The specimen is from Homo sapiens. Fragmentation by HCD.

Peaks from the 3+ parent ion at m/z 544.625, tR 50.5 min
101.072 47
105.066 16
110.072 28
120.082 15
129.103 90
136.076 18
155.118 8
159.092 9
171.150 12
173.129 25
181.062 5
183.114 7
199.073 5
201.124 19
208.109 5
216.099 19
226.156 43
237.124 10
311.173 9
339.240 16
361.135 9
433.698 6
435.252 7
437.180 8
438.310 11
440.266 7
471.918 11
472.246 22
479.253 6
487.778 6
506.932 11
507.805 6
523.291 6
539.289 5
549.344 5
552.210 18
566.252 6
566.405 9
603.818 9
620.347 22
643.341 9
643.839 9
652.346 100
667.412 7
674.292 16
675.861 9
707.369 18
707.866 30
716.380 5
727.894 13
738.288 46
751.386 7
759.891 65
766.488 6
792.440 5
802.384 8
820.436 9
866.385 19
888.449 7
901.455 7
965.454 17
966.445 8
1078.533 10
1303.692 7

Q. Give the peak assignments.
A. y3 at 437.180, y4 at 552.210, y5 at 738.288, y6 at 866.385, y6++ at 433.698, y7 at 965.454, y8 at 1078.533, y9++ at 603.818, y10 at 1303.692, y10++ at 652.346, y11++ at 716.380, y12++ at 759.891, y12+++ at 506.932, b2 at 201.124, b6 at 667.412, b7 at 766.488, y5-CH4SO at 674.292, y5-NH3++ at 361.135, y6-CH4SO at 802.384, y7-CH4SO at 901.455, y10-CH4SO++ at 620.347, y10-H2O++ at 643.341, y10-NH3++ at 643.839, y11-H2O++ at 707.369, y11-NH3++ at 707.866, y12-CH4SO++ at 727.894, y12-NH3++ at 751.386, b2-H2O at 183.114, b3-H2O at 311.173, a2 at 173.129, parent-CH4SO+++ at 523.291, internal-SQ at 216.099, internal-PK at 226.156, internal-PKI at 339.240, internal-PKIV at 438.310, internal-PKIVK at 566.405, immonium Q at 101.072, immonium W at 159.092

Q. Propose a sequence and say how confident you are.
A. LSQPKIVKWDRDM[Oxidation]
Est. probability: 99%